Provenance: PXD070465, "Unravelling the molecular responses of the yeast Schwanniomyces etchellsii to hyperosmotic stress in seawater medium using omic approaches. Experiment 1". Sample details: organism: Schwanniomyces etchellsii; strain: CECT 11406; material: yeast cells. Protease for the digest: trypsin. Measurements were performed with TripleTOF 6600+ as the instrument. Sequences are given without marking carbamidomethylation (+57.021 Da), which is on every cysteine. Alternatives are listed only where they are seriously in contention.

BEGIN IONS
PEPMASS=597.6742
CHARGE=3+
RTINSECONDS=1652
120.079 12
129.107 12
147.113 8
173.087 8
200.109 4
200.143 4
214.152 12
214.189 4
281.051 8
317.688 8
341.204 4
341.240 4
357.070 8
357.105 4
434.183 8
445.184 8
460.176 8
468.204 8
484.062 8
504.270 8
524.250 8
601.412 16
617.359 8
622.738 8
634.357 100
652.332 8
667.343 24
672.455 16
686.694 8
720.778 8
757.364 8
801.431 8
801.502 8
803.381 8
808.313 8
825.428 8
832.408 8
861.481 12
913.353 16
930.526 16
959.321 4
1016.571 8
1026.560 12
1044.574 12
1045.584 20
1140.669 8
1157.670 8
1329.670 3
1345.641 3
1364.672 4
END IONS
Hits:
- KIFVLAEENLPGLGYK (0.90)
Formula: C85H135N19O23
Precursor error: +1.6 ppm
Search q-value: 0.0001
Order taken from the database: K1-L5, P11-Y15
Matched peaks:
| m/z | ion |
|---|---|
| 120.079 | imm. F |
| 147.113 | y1 |
| 214.189 | a2 |
| 317.688 | y6(2+) |
| 601.412 | b5 |
| 634.357 | y6 |
| 672.455 | b6 |
| 801.502 | b7 |
| 861.481 | y8 |
| 930.526 | b8 |
| 1026.560 | b9-18 |
| 1044.574 | b9 |
| 1157.670 | b10 |